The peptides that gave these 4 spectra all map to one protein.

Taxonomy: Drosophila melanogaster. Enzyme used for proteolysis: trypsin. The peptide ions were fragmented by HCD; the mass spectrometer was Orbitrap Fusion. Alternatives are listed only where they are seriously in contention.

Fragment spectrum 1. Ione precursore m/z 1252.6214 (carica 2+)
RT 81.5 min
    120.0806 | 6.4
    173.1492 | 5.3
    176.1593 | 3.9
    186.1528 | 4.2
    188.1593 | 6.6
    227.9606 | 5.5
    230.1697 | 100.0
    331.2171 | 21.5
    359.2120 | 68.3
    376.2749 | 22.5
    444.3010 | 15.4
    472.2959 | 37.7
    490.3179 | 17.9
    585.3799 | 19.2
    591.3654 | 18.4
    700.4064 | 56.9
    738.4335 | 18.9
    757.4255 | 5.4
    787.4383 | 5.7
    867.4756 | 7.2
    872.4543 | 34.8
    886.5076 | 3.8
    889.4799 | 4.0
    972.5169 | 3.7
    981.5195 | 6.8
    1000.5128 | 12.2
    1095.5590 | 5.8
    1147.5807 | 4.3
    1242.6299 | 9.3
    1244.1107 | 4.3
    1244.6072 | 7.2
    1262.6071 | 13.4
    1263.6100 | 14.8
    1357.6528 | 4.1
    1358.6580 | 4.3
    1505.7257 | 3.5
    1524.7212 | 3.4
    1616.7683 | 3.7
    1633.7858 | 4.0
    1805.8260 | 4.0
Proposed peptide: [+229.1629]-EILDGDQFDFNNEFTNK[+229.1629]
ID confidence: 0.99
Assignments:
230.1697: tag ion
359.2120: b1
700.4064: b4
472.2959: b2
872.4543: b6
376.2749: y1
331.2171: a1
585.3799: b3
738.4335: y4
591.3654: y3
490.3179: y2
444.3010: a2
1263.6100: b9 M+1
1262.6071: b9
1000.5128: b7
1242.6299: y8
1244.6072: b9-H2O
867.4756: y5
981.5195: y6
120.0806: imm F
1095.5590: y7
757.4255: b5
1358.6580: y9 M+1
1147.5807: b8
1244.1107: precursor-NH3++
1357.6528: y9
972.5169: a7

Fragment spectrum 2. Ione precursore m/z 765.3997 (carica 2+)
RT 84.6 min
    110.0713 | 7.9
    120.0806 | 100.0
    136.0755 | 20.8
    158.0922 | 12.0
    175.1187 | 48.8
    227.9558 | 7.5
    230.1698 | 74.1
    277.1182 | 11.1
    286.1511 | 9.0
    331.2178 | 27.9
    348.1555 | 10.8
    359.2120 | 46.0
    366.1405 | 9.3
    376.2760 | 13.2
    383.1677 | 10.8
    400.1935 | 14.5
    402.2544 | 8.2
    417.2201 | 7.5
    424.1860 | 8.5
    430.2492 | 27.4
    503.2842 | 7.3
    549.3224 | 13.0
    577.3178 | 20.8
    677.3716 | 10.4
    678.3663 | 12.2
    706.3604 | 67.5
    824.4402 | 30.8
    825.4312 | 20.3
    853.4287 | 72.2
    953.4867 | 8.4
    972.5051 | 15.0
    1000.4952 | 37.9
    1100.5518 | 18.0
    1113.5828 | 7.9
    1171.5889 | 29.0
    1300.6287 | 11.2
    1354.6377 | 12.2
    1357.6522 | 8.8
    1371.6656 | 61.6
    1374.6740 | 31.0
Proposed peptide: [+229.1629]-EAFEFFINQR
ID confidence: 0.99
Assignments:
120.0806: imm F
230.1698: tag ion
853.4287: b5
706.3604: b4
175.1187: y1
359.2120: b1
1000.4952: b6
824.4402: y6
1171.5889: y9
331.2178: a1
430.2492: b2
577.3178: b3
825.4312: a5
1100.5518: y8
972.5051: a6
400.1935: y3-NH3
549.3224: a3
678.3663: a4
158.0922: y1-NH3
277.1182: internal-FE
348.1555: internal-AFE
677.3716: y5
286.1511: y2-NH3
424.1860: internal-FEF
953.4867: y7
402.2544: a2
1113.5828: b7
417.2201: y3

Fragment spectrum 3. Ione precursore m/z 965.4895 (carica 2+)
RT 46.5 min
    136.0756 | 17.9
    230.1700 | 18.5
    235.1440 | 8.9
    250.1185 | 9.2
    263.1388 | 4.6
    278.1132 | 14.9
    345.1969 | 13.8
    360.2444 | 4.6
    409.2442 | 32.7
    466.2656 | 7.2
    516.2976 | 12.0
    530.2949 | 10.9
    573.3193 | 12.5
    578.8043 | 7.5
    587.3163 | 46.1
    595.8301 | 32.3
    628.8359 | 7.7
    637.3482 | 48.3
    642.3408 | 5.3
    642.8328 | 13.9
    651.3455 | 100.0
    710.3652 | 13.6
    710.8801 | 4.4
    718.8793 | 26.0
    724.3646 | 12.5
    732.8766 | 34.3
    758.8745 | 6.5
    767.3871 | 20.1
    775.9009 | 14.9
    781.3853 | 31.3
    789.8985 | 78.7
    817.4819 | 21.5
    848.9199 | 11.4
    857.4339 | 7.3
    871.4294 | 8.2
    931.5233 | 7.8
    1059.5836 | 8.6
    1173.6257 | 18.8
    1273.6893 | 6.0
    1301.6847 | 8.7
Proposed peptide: [+229.1629]-DK[+229.1629]DNQNQYNYVA
ID confidence: 0.99
Assignments:
651.3455: b7++
789.8985: b9++
587.3163: b6++
732.8766: b8++
781.3853: b9-NH3++
817.4819: b3
1173.6257: b6
230.1700: tag ion
136.0756: imm Y
278.1132: internal-YN
642.8328: b7-NH3++
345.1969: b1
724.3646: b8-NH3++
250.1185: internal-YN-CO
235.1440: internal-YV-CO
1301.6847: b7
1059.5836: b5
871.4294: b10++
931.5233: b4
578.8043: b6-NH3++
1273.6893: a7
642.3408: b7-H2O++
263.1388: internal-YV

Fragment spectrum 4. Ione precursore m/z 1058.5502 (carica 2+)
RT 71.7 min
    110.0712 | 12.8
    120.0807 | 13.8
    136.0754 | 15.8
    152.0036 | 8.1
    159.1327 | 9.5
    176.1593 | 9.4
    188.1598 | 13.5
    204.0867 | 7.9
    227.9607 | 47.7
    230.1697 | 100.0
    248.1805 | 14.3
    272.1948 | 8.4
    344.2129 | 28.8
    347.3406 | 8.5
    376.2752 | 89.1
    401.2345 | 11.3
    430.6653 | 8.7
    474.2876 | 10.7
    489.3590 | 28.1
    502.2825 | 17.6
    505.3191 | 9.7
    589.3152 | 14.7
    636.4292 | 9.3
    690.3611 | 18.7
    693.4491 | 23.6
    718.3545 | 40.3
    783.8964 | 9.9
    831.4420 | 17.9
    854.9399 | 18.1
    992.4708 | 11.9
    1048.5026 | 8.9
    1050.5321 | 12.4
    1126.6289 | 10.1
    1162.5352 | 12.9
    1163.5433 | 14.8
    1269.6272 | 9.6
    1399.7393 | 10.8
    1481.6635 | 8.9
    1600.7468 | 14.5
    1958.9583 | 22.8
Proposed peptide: [+229.1629]-NGTSELC[+57.0215]GNFNGFIK[+229.1629]
ID confidence: 0.99
Assignments:
230.1697: tag ion
376.2752: y1
718.3545: b5
344.2129: b1
489.3590: y2
693.4491: y4
690.3611: a5
831.4420: b6
502.2825: b3
1163.5433: b9 M+1
589.3152: b4
120.0807: imm F
1162.5352: b9
401.2345: b2
474.2876: a3
636.4292: y3

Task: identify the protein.
Cullin-4A (Cul4, Q5BI50).

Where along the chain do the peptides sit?
NGTSELCGNFNGFIK (392-406), EAFEFFINQR (453-462), EILDGDQFDFNNEFTNK (709-725), DKDNQNQYNYVA (810-821).

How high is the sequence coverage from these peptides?
54 of 821 residues, which is 7%.